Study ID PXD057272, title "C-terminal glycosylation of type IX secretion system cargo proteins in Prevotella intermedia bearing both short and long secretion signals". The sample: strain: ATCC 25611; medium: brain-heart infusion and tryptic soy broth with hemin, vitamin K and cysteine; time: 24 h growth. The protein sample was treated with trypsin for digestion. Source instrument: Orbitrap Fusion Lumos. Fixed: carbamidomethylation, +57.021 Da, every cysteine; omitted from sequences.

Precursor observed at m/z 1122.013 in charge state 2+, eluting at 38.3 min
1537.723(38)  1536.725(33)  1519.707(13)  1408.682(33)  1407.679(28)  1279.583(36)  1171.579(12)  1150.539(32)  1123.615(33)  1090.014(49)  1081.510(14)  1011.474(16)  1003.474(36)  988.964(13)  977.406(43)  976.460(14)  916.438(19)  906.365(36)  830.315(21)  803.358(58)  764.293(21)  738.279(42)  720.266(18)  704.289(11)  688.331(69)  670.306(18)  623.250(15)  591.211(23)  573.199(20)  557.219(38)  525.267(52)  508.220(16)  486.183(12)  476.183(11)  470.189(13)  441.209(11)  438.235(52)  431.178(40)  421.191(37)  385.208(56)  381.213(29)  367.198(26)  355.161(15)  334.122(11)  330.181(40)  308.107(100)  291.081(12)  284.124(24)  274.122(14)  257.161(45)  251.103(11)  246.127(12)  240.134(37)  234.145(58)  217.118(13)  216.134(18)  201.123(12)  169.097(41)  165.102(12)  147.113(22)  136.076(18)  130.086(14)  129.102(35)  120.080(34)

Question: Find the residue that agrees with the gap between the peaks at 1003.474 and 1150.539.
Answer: The step is 147.065; phenylalanine (F) has residue mass 147.068 and matches it.

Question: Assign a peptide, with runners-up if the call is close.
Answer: TTM(+15.99)GSNVEKEFSIDYSGFSK 99%

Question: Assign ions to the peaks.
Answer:
imm. F: 120.080
y(1)-H2O: 129.102
y(1)-NH3: 130.086
imm. Y: 136.076
y(1): 147.113
y(2)-H2O: 216.134
y(2)-NH3: 217.118
y(2): 234.145
y(3): 381.213
y(4): 438.235
b(5)-H2O: 476.183
y(5): 525.267
b(6)-NH3: 591.211
y(6): 688.331
y(7): 803.358
y(8): 916.438
y(9): 1003.474
p-CH4SO++: 1090.014
y(10): 1150.539
y(11): 1279.583
y(12): 1407.679
y(12) 13C: 1408.682
y(13)-NH3: 1519.707
y(13): 1536.725
y(13) 13C: 1537.723

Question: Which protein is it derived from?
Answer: Secretion protein (PIOMA14_I_1120, A0A0S3UJE1), residues 231 to 250; it is shared, with other genes numbering 3.